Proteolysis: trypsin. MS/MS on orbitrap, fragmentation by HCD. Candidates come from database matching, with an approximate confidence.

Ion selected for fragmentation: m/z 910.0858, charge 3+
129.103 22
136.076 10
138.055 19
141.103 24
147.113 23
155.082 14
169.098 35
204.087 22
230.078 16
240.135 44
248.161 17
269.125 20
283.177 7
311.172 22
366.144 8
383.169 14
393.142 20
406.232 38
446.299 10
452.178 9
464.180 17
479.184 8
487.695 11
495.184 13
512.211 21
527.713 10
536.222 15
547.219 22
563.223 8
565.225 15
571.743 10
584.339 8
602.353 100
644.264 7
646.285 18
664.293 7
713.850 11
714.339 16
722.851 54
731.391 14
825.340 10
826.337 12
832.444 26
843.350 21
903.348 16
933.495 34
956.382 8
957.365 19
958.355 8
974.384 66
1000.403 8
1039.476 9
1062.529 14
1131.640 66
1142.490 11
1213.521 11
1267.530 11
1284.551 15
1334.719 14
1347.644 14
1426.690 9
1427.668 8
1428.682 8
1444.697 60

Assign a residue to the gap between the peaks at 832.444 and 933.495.
Gap 101.051: threonine (T), residue mass 101.048.

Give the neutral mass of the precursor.
Taking the proton mass 1.00728 off the m/z and then multiplying by 3 gives 2727.236 Da.

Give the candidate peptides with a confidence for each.
GDDNKNSGDAPAAAPGNNETTEPVGTTK
ID confidence: 0.99
Also possible: none close

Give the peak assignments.
  602.35 y6
  974.38 b10
  1444.70 y14
  722.85 y14(2+)
  240.14 int APA
  406.23 y4
  169.10 int AP
  933.50 y9
  832.44 y8
  141.10 int AP-CO
  147.11 y1
  311.17 int APAA
  129.10 y1-H2O
  512.21 b5-H2O
  269.13 int PGN
  957.37 b10-NH3
  248.16 y2
  903.35 b9
  714.34 y14-NH3(2+)
  230.08 int DN
  536.22 b11(2+)
  1284.55 b14
  731.39 y7
  155.08 int PG
  1347.64 y13
  1062.53 y10
  383.17 int PGNN
  713.85 y14-H2O(2+)
  1213.52 b13
  1267.53 b14-NH3
  487.70 b10(2+)
  825.34 b18-NH3(2+)
  571.74 b12(2+)
  527.71 b11-NH3(2+)
  1426.69 y14-H2O
  452.18 b9(2+)
  956.38 b10-H2O
  584.34 y6-H2O
  563.22 b12-NH3(2+)
  1428.68 y14-NH3+i
  1427.67 y14-NH3
  479.18 b10-NH3(2+)
  644.26 b6

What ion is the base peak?
The peak at m/z 602.353 is the ion y6, which here means the last 6 residues (PVGTTK), charge 1+.